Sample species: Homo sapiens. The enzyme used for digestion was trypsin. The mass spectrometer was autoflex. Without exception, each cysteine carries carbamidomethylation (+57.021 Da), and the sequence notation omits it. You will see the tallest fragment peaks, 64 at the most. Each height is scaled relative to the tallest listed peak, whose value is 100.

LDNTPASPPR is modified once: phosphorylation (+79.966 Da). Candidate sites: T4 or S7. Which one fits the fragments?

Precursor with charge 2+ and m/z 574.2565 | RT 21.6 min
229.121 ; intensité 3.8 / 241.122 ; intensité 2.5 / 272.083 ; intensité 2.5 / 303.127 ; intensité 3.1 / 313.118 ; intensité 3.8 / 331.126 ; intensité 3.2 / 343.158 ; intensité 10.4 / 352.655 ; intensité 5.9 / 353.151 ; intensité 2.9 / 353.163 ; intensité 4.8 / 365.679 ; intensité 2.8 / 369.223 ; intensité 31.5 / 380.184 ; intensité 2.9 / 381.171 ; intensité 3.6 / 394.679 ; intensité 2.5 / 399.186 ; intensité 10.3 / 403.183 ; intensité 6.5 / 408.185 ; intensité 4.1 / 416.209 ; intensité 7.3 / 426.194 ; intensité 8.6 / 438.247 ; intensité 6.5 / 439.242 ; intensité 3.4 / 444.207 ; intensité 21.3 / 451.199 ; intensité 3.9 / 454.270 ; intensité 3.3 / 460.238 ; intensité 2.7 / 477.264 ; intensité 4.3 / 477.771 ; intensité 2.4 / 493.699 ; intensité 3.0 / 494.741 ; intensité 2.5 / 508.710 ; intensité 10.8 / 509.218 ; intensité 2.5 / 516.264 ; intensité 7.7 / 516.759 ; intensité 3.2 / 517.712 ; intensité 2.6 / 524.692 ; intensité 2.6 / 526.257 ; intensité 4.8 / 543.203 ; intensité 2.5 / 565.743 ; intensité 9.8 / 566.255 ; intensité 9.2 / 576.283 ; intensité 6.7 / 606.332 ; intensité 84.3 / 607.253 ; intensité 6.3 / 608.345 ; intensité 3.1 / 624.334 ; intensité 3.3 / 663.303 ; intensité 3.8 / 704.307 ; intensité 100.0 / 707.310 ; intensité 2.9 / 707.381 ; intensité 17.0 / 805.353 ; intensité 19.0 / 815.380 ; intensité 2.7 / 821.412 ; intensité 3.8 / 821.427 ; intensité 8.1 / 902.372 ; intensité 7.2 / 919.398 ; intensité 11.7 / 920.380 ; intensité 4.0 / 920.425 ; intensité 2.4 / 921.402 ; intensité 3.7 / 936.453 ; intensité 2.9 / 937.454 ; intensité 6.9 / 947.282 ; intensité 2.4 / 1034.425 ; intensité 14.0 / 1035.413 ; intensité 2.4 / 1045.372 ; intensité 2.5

The site is S7: LDNTPAS[+79.9663]PPR. Modification at S7 explains b4 at 444.207, y5 at 607.253 and y6 at 704.307; modification at T4 does not.

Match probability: 99%
Marked peaks: b2 229.121; b3 343.158; y6++ 352.655; y3 369.223; y7++ 403.183; a4 416.209; b4-H2O 426.194; y4-H3PO4 438.247; b4 444.207; y8-H2O++ 451.199; y9-H2O++ 508.710; y9++ 517.712; prec-NH3++ 565.743; y6-H3PO4 606.332; y5 607.253; y6 704.307; y7-H3PO4 707.381; y7 805.353; y8-H3PO4 821.427; y8-NH3 902.372; y8 919.398; y9-H3PO4 936.453; y9 1034.425